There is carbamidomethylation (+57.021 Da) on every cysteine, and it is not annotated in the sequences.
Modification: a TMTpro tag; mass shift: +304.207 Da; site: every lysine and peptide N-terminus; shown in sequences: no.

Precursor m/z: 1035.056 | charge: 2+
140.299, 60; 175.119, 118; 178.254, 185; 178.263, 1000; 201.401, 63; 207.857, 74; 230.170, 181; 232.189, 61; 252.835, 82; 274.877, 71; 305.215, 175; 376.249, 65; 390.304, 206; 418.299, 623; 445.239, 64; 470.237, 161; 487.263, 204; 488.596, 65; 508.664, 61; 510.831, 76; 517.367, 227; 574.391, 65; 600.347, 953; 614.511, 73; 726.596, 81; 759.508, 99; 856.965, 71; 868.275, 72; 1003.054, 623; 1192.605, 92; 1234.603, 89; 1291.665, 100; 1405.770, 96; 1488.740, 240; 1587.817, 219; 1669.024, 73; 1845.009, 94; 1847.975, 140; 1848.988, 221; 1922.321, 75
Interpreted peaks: y_1+ at 175.119, y_4+ at 487.263, y_5+ at 600.347, y_10+ at 1192.605, y_11+ at 1291.665, b_1+ at 418.299, b_2+ at 517.367, b_3+ at 574.391, y_4-NH3+ at 470.237, y_14-CH4SO+ at 1488.740, y_15-CH4SO+ at 1587.817, b_11-CH4SO+ at 1405.770, a_1+ at 390.304, p-CH4SO++ at 1003.054, cleaved tag at 305.215
Potential peptides: {"LVGGM(ox)VSYLNDLPSQR": "99%"}
Mods: oxidation on M5
Formula: C84[13C]7H150N22[15N]2O28S
Monoisotopic mass: 2068.0948 Da
Cleavages seen: 8 of 15
Precursor neutral mass: 2068.097 Da

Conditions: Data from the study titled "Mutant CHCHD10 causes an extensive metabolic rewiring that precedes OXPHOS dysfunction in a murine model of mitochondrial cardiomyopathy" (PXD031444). This one is from Mus musculus. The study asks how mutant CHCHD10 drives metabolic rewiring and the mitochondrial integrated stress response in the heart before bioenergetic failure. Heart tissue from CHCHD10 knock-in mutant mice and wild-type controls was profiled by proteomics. The sample: material: heart. The sample was digested using trypsin. Instrument used: Orbitrap Fusion Lumos. Fragmentation used: HCD.